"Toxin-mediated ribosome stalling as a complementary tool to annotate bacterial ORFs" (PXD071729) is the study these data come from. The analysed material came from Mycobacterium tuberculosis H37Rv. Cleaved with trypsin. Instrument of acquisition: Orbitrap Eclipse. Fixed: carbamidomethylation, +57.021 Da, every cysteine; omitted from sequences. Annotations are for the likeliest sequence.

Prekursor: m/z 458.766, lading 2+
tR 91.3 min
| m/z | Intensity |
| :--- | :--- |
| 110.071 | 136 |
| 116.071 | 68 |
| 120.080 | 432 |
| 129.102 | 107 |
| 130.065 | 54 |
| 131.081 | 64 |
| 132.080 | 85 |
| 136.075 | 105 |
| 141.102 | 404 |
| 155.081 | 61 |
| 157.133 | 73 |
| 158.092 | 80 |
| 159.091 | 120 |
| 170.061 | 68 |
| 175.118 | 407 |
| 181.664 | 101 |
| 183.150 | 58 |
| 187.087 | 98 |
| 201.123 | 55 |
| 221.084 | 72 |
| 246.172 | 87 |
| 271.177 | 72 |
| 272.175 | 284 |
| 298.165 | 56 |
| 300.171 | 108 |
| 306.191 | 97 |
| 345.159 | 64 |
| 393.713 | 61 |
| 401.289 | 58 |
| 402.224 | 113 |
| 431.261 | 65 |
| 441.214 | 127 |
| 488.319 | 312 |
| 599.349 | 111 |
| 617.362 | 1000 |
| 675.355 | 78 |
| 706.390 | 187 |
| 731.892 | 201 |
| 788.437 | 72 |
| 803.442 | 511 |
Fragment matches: 175.118 is y1, 401.289 is y3, 488.319 is y4, 617.362 is y5, 803.442 is y6, 402.224 is y6^2, 300.171 is b2, 158.092 is y1-NH3, 271.177 is y2-NH3, 599.349 is y5-H2O, 393.713 is y6-NH3^2, 272.175 is a2, 201.123 is internal-SL, 159.091 is immonium W
Ranked matches:
- LWESLLR | very strong
Theoretical neutral mass: 915.5178 Da | Explained intensity: 52% | Cleavages seen: 5 of 6 | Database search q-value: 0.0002 | Organism: Mycobacterium tuberculosis